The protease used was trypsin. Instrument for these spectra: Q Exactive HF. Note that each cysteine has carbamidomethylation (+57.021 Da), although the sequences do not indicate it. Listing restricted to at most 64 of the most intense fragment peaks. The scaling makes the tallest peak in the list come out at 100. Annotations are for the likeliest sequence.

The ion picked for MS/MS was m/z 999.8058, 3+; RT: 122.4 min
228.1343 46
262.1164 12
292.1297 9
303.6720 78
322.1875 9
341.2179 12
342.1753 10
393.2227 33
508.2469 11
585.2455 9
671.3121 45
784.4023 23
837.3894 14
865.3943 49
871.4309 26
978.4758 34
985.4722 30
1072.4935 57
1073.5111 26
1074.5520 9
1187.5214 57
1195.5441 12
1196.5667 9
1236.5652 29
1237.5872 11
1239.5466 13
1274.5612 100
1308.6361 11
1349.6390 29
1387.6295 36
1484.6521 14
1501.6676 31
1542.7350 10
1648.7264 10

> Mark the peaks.
internal IN 228.1343; internal FN 262.1164; y2 322.1875; internal IIN 341.2179; y3 393.2227; y4 508.2469; y5 671.3121; y6 784.4023; a7 837.3894; b7 865.3943; y7 871.4309; b8 978.4758; y8 985.4722; y9 1072.4935; y10 1187.5214; b11 1236.5652; y11 1274.5612; b12 1349.6390; y12 1387.6295; y13-NH3 1484.6521; y13 1501.6676

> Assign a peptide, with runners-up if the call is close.
KYDEDTIINSGLFNLSDSNSIYDAFR
Estimated probability: 0.99
Alternatives: none found

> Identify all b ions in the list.
b7, b8, b11 and b12.